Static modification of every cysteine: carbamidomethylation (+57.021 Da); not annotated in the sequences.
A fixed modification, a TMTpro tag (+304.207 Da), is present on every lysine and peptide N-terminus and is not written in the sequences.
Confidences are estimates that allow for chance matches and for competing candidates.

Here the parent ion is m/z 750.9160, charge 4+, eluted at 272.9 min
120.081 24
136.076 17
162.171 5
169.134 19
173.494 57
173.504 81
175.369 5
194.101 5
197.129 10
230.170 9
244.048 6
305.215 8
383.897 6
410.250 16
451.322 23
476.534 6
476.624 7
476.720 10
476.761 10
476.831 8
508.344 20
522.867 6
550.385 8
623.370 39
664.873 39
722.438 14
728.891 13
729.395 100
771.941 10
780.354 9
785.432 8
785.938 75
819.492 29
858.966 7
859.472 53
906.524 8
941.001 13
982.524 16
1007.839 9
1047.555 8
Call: DKPTYDEIFYTLSPVN[+0.9840]GK - secure, 99%
Mods: deamidation on N16 | Elemental formula: C120[13C]21H217N23[15N]6O41 | Precursor mass error: +1.2 ppm | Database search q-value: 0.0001 | Protein's organism: Mus musculus
Ion assignments: 120.081 = F immonium | 136.076 = Y immonium | 169.134 = internal PV-CO | 197.129 = internal PV | 305.215 = whole tag | 410.250 = y5++ | 451.322 = y1 | 508.344 = y2 | 623.370 = y3 | 664.873 = b6++ | 722.438 = y4 | 729.395 = b7++ | 785.938 = b8++ | 819.492 = y5 | 859.472 = b9++ | 906.524 = y6 | 941.001 = b10++ | 982.524 = b11-H2O++

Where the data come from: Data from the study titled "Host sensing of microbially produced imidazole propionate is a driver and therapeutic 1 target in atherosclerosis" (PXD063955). The biological material was derived from Mus musculus. The digest was prepared with trypsin. Acquired on Orbitrap Fusion with HCD.